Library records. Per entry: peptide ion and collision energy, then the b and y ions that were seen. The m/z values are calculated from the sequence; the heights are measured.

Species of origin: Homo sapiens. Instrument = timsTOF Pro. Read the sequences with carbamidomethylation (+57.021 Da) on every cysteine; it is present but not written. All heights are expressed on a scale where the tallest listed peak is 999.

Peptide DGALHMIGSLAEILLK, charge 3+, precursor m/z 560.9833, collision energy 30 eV
[373.281,493] [y(3)+]
[441.711,606] [b(9)++]
[486.365,693] [y(4)+]
[494.236,559] [b(5)+]
[598.292,440] [b(12)++]
[615.408,599] [y(5)+]
[625.276,746] [b(6)+]
[686.445,713] [y(6)+]
[738.360,999] [b(7)+]
[783.458,766] [y(15)++]
[799.529,619] [y(7)+]
[882.414,773] [b(9)+]
[886.561,286] [y(8)+]
[943.582,340] [y(9)+]
[1056.666,493] [y(10)+]

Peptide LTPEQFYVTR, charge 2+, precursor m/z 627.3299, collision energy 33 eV
[215.139,559] [b(2)+]
[375.235,497] [y(3)+]
[538.298,601] [y(4)+]
[685.367,999] [y(5)+]
[813.425,492] [y(6)+]
[879.425,178] [b(7)+]
[942.468,424] [y(7)+]
[1039.521,748] [y(8)+]
[1140.568,445] [y(9)+]

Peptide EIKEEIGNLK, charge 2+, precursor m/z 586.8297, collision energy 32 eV
[374.240,999] [y(3)+]
[431.261,822] [y(4)+]
[544.345,602] [y(5)+]
[629.314,383] [b(5)+]
[673.388,545] [y(6)+]
[802.430,496] [y(7)+]
[930.525,404] [y(8)+]
[1026.547,305] [b(9)+]

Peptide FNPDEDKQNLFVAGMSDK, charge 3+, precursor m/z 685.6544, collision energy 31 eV
[262.119,999] [b(2)+]
[262.140,514] [y(2)+]
[354.173,50] [y(7)++]
[427.707,485] [y(8)++]
[474.198,91] [b(4)+]
[480.212,415] [y(4)+]
[537.234,278] [y(5)+]
[608.271,270] [y(6)+]
[669.348,448] [y(12)++]
[707.339,299] [y(7)+]
[726.861,415] [y(13)++]
[791.383,444] [y(14)++]
[848.896,398] [y(15)++]
[854.408,41] [y(8)+]
[897.412,448] [b(16)++]
[897.422,319] [y(16)++]
[954.444,224] [y(17)++]
[1081.535,614] [y(10)+]
[1209.593,100] [y(11)+]

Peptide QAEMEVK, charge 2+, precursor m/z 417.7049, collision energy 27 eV
[246.181,999] [y(2)+]
[375.224,853] [y(3)+]
[506.264,999] [y(4)+]
[635.307,539] [y(5)+]
[706.344,775] [y(6)+]

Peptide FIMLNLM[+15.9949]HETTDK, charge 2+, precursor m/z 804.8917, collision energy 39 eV
[261.160,948] [b(2)+]
[392.200,285] [b(3)+]
[464.235,326] [y(4)+]
[505.284,489] [b(4)+]
[593.278,948] [y(5)+]
[730.337,805] [y(6)+]
[732.411,887] [b(6)+]
[877.372,724] [y(7)+]
[990.456,662] [y(8)+]
[1016.506,662] [b(8)+]
[1104.499,683] [y(9)+]
[1145.548,999] [b(9)+]
[1217.583,887] [y(10)+]
[1348.624,398] [y(11)+]

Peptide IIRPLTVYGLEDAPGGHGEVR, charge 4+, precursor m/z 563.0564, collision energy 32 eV
[274.187,336] [y(2)+]
[356.180,578] [y(7)++]
[383.277,607] [b(3)+]
[404.707,673] [y(8)++]
[440.225,999] [y(9)++]
[460.251,658] [y(4)+]
[480.329,286] [b(4)+]
[562.260,537] [y(11)++]
[593.413,698] [b(5)+]
[597.310,477] [y(5)+]
[654.332,462] [y(6)+]
[694.461,427] [b(6)+]
[711.353,572] [y(7)+]
[728.844,572] [y(14)++]
[793.529,703] [b(7)+]
[808.406,557] [y(8)+]
[879.443,286] [y(9)+]
[1013.614,221] [b(9)+]
[1123.513,522] [y(11)+]
[1126.698,105] [b(10)+]